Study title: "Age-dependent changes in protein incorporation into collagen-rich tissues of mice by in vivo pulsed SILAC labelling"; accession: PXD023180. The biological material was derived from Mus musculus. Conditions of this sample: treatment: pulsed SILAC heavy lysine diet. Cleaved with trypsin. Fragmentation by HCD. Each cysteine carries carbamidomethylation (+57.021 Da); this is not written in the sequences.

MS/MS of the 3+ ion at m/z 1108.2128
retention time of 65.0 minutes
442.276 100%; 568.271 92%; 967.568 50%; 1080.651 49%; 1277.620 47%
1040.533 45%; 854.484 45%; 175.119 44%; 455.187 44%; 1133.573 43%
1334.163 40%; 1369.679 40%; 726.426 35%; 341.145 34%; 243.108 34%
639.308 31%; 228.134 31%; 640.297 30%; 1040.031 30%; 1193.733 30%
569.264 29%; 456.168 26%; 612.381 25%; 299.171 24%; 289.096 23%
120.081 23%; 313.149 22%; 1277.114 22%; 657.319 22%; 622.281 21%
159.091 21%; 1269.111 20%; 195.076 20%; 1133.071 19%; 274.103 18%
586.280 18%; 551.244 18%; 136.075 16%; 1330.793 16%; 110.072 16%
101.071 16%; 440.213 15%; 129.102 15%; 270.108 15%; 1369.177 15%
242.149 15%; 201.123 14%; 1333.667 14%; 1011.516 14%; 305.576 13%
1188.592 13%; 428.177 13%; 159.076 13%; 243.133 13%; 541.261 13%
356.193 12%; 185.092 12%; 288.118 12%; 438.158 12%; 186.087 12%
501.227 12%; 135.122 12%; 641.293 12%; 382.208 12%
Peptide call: ETGANLAICQWGFDDEANHLLLQNGLPAVR
Confidence: 99%
Modified residues: only the fixed ones
Monoisotopic mass: 3321.6201 Da
Explained intensity: 80%
Cleavages seen: 16 of 29
Protein match: T-complex protein 1 subunit epsilon (Cct5, P80316)
Observed mass: 3321.617 Da
Order taken from the database: E1-G3, A4-L6, C9-Q10, F13-N18, G25-L26, P27-V29
Annotation:
m/z 175.119: y1
m/z 442.276: y4
m/z 612.381: y6
m/z 726.426: y7
m/z 854.484: y8
m/z 967.568: y9
m/z 1080.651: y10
m/z 1193.733: y11
m/z 1330.793: y12
m/z 1011.516: y18++
m/z 1040.031: y19++
m/z 1133.071: y20++
m/z 1277.114: y22++
m/z 1333.667: y23++
m/z 1369.177: y24++
m/z 288.118: b3
m/z 586.280: b6
m/z 657.319: b7
m/z 1188.592: y21-NH3++
m/z 270.108: b3-H2O
m/z 341.145: b4-H2O
m/z 455.187: b5-H2O
m/z 456.168: b5-NH3
m/z 568.271: b6-H2O
m/z 639.308: b7-H2O
m/z 640.297: b7-NH3
m/z 159.076: internal TG
m/z 186.087: internal AN
m/z 228.134: internal NL
m/z 242.149: internal LQ
m/z 243.108: internal QN
m/z 289.096: internal CQ
m/z 299.171: internal ANL
m/z 356.193: internal LQN
m/z 382.208: internal NGLP
m/z 101.071: immonium Q
m/z 110.072: immonium H
m/z 120.081: immonium F
m/z 159.091: immonium W
m/z 1040.533: y19++ 13C
m/z 1133.573: y20++ 13C
m/z 1277.620: y22++ 13C
m/z 1334.163: y23++ 13C
m/z 1369.679: y24++ 13C